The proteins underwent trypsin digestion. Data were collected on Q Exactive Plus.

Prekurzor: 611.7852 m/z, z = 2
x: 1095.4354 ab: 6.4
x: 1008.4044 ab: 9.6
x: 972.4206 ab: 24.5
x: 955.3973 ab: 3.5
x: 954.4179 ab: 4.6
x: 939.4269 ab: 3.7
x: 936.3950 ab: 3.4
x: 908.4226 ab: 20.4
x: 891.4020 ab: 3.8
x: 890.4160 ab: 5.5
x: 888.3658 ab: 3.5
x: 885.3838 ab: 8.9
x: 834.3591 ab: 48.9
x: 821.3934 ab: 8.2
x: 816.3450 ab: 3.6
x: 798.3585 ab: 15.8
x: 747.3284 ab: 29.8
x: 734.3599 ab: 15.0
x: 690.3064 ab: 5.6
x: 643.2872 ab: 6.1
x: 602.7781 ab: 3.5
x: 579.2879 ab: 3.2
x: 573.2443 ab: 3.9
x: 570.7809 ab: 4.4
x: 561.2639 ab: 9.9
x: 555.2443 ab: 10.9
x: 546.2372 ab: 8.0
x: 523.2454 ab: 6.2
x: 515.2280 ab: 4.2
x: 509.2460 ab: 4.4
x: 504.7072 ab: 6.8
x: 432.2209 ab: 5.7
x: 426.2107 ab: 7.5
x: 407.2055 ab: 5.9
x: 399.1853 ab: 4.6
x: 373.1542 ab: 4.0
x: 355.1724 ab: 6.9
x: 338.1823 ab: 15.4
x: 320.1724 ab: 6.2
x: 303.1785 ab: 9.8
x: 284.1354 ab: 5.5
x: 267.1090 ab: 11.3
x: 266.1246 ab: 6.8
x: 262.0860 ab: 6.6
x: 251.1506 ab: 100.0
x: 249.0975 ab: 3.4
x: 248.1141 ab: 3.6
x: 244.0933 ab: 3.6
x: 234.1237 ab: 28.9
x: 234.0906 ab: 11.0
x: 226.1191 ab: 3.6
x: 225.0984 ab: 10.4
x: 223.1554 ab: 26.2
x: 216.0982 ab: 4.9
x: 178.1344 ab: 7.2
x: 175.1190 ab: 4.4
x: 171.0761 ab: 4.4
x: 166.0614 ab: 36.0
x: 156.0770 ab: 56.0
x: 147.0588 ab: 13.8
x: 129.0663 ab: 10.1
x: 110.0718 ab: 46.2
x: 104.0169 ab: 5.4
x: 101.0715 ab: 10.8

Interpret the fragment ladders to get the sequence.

The neutral mass calculated from the precursor m/z 611.7852 and charge 2+ is 1221.556 Da.

y ladder from the C-terminus, baseline water + proton = 19.018:
y1 156.0770: +137.0592 = H
y2 284.1354: +128.0584 = Q
y3 355.1724: +71.0370 = A
y4 426.2107: +71.0383 = A
y5 573.2443: +147.0336 = M(+15.99)
y7 798.3585: +225.1142 = possibly P + Q
y8 885.3838: +87.0253 = S
y9 972.4206: +87.0368 = S
MH+ exceeds the last y ion by 250.14, corresponding to possibly H + L/I

b series, reading in from the N-terminus, initial value a proton (1.007):
b2 251.1506: +250.1433 = possibly H + L/I
b3 338.1823: +87.0317 = S
b ion 939.4269: +601.2446 = an open gap
Difference between MH+ less water and the last b ion: 265.13 = possibly H + Q

Result: [250.1433 Da]SS[225.1142 Da]M[Oxidation]AAQH, incomplete where a mass is shown.

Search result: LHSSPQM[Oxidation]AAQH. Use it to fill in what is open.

LH accounts for the 250.1433 gap (calc. 250.143).
PQ accounts for the 225.1142 gap (calc. 225.111).
The peptide's calculated mass is 1221.556 Da.

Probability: 99%
Identified fragments: imm Q (101.07) | imm H (110.07) | y1+ (156.08) | a2+ (223.16) | int HS (225.10) | int PQ (226.12) | b2+ (251.15) | y2-H2O+ (266.12) | y2-NH3+ (267.11) | y2+ (284.14) | b3-H2O+ (320.17) | b3+ (338.18) | y3+ (355.17) | int PQM[Oxidation] (373.15) | b7++ (399.19) | b4-H2O+ (407.21) | y4+ (426.21) | y5-CH4SO+ (509.25) | int PQM[Oxidation]AA (515.23) | y10-CH4SO++ (523.25) | y10-H2O++ (546.24) | y10++ (555.24) | y5+ (573.24) | parent-H2O++ (602.78) | int PQM[Oxidation]AAQ (643.29) | y7-CH4SO+ (734.36) | y7+ (798.36) | y8-CH4SO+ (821.39) | y8+ (885.38) | y9-CH4SO+ (908.42) | b9+ (939.43) | y9-H2O+ (954.42) | y9-NH3+ (955.40) | y9+ (972.42)